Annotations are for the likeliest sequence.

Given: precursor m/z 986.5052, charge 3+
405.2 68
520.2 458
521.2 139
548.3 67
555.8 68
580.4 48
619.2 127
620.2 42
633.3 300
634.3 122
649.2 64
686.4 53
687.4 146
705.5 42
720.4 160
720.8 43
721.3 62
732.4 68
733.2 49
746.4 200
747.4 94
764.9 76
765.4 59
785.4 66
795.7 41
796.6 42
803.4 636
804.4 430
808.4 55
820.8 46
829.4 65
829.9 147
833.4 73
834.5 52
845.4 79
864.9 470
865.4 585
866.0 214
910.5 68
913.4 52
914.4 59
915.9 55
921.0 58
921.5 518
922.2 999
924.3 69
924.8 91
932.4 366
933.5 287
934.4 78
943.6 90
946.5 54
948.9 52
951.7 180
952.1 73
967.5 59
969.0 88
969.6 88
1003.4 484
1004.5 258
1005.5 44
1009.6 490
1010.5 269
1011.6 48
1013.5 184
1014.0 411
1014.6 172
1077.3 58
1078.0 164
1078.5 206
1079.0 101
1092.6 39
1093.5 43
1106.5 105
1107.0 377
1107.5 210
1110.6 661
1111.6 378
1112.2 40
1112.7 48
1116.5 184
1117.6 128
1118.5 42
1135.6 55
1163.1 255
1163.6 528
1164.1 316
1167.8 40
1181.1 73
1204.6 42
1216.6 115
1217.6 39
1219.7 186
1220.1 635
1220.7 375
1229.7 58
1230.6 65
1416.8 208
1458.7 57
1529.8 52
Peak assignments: y3 (405.2); y4 (520.2); y5 (633.3); y6 (746.4); y7 (803.4); y8 (932.4); y9 (1003.4); y10 (1116.5); y11 (1229.7); y17(2+) (924.8); b5 (910.5); b6 (1009.6); b7 (1110.6); b12(2+) (829.9); b13(2+) (865.4); b14(2+) (921.5); b16(2+) (1013.5); b17(2+) (1078.5); b18(2+) (1107.0); b19(2+) (1163.1); b20(2+) (1219.7); y7-H2O (785.4); y8-H2O (914.4); b7-H2O (1092.6); b15-H2O(2+) (969.0); y4 isotope (521.2); y5 isotope (634.3); y6 isotope (747.4); y9 isotope (1004.5); b6 isotope (1010.5); b7 isotope (1111.6); y10 isotope (1117.6)
Potential peptides:
1. [TMTpro]-VDYLDVTPSYAEALIAEGLLDDDR | high
Modifications: a TMTpro tag on the N-terminus
Theoretical neutral mass: 2956.4878 Da
Precursor error: +2.0 ppm
Intensity explained: 47%
Protein match: Siderophore biosynthesis non-ribosomal peptide synthetase modules (KY5_3423, A0A291Q9R1)
Position in protein: 706-729
Species: Streptomyces formicae
Measured neutral mass: 2956.494 Da
Order taken from the database: V1-D5, P8-E12, D22-R24

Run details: The sample analysed here came from Streptomyces formicae. Conditions of this sample: material: whole-cell biomass; medium: SFM agar; time: 5 days growth. The protein sample was treated with trypsin for digestion. For these measurements the instrument was Orbitrap Eclipse and fragmentation was done by CID. Fragments were measured at unit resolution, so match them within 0.5 m/z.